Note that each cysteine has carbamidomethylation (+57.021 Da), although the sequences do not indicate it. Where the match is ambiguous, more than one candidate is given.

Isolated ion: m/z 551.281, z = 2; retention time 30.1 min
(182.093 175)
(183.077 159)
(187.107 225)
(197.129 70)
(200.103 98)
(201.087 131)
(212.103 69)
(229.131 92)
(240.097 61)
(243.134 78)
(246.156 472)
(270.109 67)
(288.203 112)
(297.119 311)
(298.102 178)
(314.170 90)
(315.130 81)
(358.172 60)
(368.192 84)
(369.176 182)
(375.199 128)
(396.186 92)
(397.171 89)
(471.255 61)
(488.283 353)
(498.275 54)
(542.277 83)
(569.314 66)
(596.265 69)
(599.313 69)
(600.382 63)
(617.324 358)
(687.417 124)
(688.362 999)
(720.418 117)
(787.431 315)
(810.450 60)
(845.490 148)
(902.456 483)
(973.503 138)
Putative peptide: QADVAELEAR
Reliability: secure, 99%
Elemental formula: C45H76N14O18
Calculated mass: 1100.5462 Da
Intensity explained: 77%
Backbone bonds with an ion: 8 of 9
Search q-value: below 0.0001
Protein match: Adenylate kinase (LMXM_13_1350, E9APF9)
Observed mass: 1100.547 Da
Residues whose order the peaks leave open: A9-R10
Labelled peaks: 182.093 (b2-H2O), 183.077 (b2-NH3), 200.103 (b2), 201.087 (AE internal), 229.131 (y2-NH3), 243.134 (EL internal), 246.156 (y2), 297.119 (b3-H2O), 298.102 (b3-NH3), 314.170 (AEL internal), 315.130 (b3), 358.172 (y3-NH3), 375.199 (y3), 396.186 (b4-H2O), 397.171 (b4-NH3), 471.255 (y4-NH3), 488.283 (y4), 542.277 (p-H2O^2+), 596.265 (b6-H2O), 599.313 (y5-H2O), 617.324 (y5), 688.362 (y6), 787.431 (y7), 902.456 (y8), 973.503 (y9)

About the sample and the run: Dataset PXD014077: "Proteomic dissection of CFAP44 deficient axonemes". Organism(s): Leishmania mexicana MHOM/GT/2001/U1103. For digestion, trypsin was used. Instrument: Q Exactive (fragmentation by HCD).